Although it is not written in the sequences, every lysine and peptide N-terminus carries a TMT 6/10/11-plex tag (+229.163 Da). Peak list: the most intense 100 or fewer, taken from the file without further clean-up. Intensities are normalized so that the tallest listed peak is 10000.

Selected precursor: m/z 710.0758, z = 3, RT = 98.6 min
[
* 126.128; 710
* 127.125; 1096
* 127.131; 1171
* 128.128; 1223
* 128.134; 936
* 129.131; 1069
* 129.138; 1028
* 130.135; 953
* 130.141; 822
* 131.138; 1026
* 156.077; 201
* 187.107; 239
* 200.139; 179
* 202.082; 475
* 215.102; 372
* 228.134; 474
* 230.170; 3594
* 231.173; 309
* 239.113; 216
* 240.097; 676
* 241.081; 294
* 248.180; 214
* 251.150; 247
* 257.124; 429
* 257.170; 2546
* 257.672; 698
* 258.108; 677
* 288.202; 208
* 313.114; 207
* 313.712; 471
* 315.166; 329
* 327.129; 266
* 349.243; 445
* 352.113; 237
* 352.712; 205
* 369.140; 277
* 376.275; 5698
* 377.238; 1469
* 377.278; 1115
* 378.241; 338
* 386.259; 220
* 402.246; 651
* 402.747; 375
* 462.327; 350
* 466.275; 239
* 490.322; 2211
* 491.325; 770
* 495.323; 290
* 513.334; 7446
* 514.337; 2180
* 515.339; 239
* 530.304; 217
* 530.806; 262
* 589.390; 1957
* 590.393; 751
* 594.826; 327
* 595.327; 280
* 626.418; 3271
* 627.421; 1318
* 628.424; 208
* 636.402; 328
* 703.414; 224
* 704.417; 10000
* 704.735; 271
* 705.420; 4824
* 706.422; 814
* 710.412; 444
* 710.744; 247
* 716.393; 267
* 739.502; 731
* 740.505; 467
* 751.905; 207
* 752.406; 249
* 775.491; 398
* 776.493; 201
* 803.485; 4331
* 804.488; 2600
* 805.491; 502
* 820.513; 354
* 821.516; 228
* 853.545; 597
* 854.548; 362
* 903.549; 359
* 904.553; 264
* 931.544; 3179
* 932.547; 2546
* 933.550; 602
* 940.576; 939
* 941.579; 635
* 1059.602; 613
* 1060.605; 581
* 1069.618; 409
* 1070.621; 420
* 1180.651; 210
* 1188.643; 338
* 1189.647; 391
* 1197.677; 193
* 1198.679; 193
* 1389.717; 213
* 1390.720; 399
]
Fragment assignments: reporter (126.13); reporter (127.13); reporter (127.13); reporter (128.13); reporter (128.13); reporter (129.13); reporter (129.14); reporter (130.14); reporter (130.14); reporter (131.14); VD-CO internal (187.11); VQ-CO internal (200.14); SN internal (202.08); VD internal (215.10); VQ internal (228.13); cleaved tag (230.17); cleaved tag 13C (231.17); QE-H2O internal (240.10); LH internal (251.15); QQ internal (257.12); y2(2+) (257.17); y2(2+) 13C (257.67); QE internal (258.11); y3(2+) (313.71); SNL internal (315.17); a1 (349.24); y1 (376.28); b1 (377.24); y1 13C (377.28); b1 13C (378.24); a2 (462.33); b2 (490.32); b2 13C (491.33); y2-H2O (495.32); y2 (513.33); y2 13C (514.34); y2 13C2 (515.34); b3 (589.39); b3 13C (590.39); y3 (626.42); y3 13C (627.42); y3 13C2 (628.42); b4 (704.42); b4 13C (705.42); b4 13C2 (706.42); y4 (739.50); y4 13C (740.51); a5 (775.49); a5 13C (776.49); b5 (803.49); b5 13C (804.49); b5 13C2 (805.49); y5 (853.55); y5 13C (854.55); a6 (903.55); a6 13C (904.55); b6 (931.54); b6 13C (932.55); b6 13C2 (933.55); y6 (940.58); y6 13C (941.58); b7 (1059.60); b7 13C (1060.61); y7 (1069.62); y7 13C (1070.62); y8-NH3 (1180.65); b8 (1188.64); b8 13C (1189.65); y8 (1197.68); y8 13C (1198.68); b10 (1389.72)
Proposed sequence: FIVDVQQESNLLHK (99%)
PTMs: only the fixed ones
Formula: C91[13C]8H160N22[15N]2O27
Calculated mass: 2127.2094 Da
Intensity explained: 92%
Bond coverage: 13 of 13
Species: Drosophila melanogaster
Order taken from the database: none

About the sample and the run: Derived from Drosophila melanogaster. Experimental condition: run type: fraction series; strain: w1118; material: thorax (skeletal muscle), male; mixed conditions: age 1 week and 8 weeks; fraction: 2. The protease used was trypsin. Which instrument and fragmentation? Orbitrap Fusion and HCD.